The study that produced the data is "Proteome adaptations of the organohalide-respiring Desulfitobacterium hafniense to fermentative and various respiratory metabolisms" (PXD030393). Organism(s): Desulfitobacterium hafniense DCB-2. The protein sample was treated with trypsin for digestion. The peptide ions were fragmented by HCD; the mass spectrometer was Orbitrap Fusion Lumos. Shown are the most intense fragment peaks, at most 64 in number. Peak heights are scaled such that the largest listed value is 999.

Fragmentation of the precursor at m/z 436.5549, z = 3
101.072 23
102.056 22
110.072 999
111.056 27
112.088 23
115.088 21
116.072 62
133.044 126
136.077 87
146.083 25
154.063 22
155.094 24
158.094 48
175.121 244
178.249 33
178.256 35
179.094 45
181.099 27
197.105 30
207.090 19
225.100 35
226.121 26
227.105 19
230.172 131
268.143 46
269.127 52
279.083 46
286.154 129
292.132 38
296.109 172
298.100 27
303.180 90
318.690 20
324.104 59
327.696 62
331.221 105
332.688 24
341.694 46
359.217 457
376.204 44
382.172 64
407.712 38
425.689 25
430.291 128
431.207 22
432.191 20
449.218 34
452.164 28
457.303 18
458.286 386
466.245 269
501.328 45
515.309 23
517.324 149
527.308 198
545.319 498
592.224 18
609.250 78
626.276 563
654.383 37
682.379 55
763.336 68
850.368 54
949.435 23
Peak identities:
110.072	imm. H
626.276	y4+
545.319	b3+
359.217	b1+
458.286	b2+
466.245	y3+
175.121	y1+
527.308	b3-H2O+
296.109	int. C(cam)Y-CO
517.324	a3+
230.172	tag ion
286.154	y2-NH3+
430.291	a2+
133.044	imm. C(cam)
331.221	a1+
303.180	y2+
136.077	imm. Y
609.250	y4-NH3+
763.336	y5+
382.172	y5++
324.104	int. C(cam)Y
682.379	b4+
850.368	y6+
158.094	y1-NH3+
341.694	b4++
292.132	int. YQ
654.383	a4+
225.100	int. SH
449.218	y3-NH3+
197.105	int. SH-CO
452.164	int. C(cam)YQ
298.100	int. HC(cam)
425.689	y6++
332.688	b4-H2O++
949.435	y7+
101.072	imm. Q
112.088	imm. R-NH3
102.056	imm. E
207.090	int. SH-H2O
First choice: (tmt)-EVSHC(cam)YQR (0.99)
Chemical formula: C52[13C]4H87N16[15N]O17S; Precursor mass error: +10.5 ppm; Intensity explained: 87%; Bonds covered: 7 of 7; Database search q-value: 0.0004; From protein: siroheme decarboxylase (Dhaf_3349, B8G2L7); Taxon: Desulfitobacterium hafniense; Measured neutral mass: 1306.643 Da; Residues whose order the peaks leave open: none